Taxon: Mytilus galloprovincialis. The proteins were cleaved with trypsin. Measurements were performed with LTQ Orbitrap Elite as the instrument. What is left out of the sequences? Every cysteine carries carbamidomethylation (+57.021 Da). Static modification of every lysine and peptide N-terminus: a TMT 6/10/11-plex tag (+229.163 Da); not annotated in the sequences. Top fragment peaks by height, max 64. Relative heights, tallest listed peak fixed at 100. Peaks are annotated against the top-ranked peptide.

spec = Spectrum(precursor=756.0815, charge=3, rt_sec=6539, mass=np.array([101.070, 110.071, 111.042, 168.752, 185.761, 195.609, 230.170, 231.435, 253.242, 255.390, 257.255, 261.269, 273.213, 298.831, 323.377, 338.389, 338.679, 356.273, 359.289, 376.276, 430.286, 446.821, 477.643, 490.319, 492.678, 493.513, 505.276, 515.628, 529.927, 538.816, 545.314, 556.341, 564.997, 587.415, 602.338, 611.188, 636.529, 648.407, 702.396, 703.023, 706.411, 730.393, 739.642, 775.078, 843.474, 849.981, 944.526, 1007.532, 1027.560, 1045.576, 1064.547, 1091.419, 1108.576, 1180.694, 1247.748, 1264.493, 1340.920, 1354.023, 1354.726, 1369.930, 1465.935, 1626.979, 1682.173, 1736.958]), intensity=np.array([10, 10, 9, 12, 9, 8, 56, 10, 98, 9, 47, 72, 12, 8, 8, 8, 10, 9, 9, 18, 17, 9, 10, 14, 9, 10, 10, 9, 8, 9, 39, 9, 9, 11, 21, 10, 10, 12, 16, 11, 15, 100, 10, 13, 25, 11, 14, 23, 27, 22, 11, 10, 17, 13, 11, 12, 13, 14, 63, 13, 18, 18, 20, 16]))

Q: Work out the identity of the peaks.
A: {"y(1)+": 376.28, "y(2)+": 490.32, "y(7)+": 1007.53, "y(8)+": 1108.58, "b(2)+": 430.29, "b(3)+": 545.31, "b(4)+": 602.34, "b(5)+": 730.39, "b(6)+": 843.47, "b(7)+": 944.53, "b(8)+": 1045.58, "b(8)-H2O+": 1027.56, "a(5)+": 702.40, "immonium Q": 101.07, "cleaved tag": 230.17}

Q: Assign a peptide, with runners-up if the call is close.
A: TVN(deam)GQITTITSNTNTNK [99%]

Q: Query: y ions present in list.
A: y1, y2, y7 and y8.